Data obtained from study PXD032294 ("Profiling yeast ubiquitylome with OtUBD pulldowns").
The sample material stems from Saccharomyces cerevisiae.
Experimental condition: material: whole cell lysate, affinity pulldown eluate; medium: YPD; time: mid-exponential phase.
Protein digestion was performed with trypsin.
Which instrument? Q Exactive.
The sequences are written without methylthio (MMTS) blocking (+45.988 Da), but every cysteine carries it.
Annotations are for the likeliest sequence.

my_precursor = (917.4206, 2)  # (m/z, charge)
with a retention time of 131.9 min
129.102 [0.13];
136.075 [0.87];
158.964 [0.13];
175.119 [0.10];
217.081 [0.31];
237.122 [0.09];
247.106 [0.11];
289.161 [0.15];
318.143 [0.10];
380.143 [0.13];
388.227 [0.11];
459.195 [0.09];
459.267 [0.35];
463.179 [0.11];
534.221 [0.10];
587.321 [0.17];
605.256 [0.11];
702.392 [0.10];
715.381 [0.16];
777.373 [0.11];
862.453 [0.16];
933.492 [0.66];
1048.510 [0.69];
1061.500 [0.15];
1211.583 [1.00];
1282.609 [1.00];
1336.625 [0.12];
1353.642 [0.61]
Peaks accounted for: 175.119 is y1, 289.161 is y2, 388.227 is y3, 459.267 is y4, 587.321 is y5, 715.381 is y6, 862.453 is y7, 933.492 is y8, 1048.510 is y9, 1211.583 is y10, 1282.609 is y11, 1353.642 is y12, 217.081 is b2, 380.143 is b3, 1336.625 is y12-NH3, 463.179 is b4-H2O, 534.221 is b5-H2O, 605.256 is b6-H2O, 136.075 is immonium Y
Best candidate: TDYTAAYDAFQQAVNR (prob. 99%)
Modified residues: none
Matched intensity: 87%
Cleavages seen: 14 of 15
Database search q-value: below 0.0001
From protein: General transcriptional corepressor CYC8 (CYC8, P14922)
Taxon: Saccharomyces cerevisiae
Neutral mass: 1832.827 Da
Stretches of unproven order: T1-D2